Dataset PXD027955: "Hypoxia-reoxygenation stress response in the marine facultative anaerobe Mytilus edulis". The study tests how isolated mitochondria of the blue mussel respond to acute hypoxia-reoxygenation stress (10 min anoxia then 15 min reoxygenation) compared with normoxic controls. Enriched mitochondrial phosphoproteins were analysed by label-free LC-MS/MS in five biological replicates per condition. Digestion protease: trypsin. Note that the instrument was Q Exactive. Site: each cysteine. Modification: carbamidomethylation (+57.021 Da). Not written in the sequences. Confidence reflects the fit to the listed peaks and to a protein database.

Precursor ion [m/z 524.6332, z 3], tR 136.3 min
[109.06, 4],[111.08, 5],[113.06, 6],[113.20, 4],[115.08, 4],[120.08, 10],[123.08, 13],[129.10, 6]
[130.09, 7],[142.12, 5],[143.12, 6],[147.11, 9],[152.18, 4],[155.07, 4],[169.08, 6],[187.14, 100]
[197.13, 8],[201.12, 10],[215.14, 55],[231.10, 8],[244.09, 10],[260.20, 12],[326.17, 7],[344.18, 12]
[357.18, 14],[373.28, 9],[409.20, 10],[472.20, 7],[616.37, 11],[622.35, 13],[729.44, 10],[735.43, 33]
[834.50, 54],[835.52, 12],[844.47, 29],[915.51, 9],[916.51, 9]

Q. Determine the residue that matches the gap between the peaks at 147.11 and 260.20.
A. The observed gap, 113.09, agrees with the residue mass of leucine or isoleucine (L/I), 113.08.

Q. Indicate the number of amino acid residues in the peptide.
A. It contains 14 residues.

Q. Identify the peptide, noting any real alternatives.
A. {"LTLTEVADLNELLK": "99%"}

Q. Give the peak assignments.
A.
y1-H2O	129.10
y1-NH3	130.09
y1	147.11
y3++	187.14
b2-H2O	197.13
b2	215.14
int(TE)	231.10
int(NE)	244.09
y2	260.20
int(LTE-H2O)	326.17
int(LTE)	344.18
int(LNE)	357.18
y3	373.28
int(DLNE)	472.20
y5	616.37
y6	729.44
y7	844.47
y8	915.51
y8 isotope	916.51

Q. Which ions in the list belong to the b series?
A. b2.

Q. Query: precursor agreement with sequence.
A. Referenced to the computed m/z of 524.6345, the error is -2.6 ppm.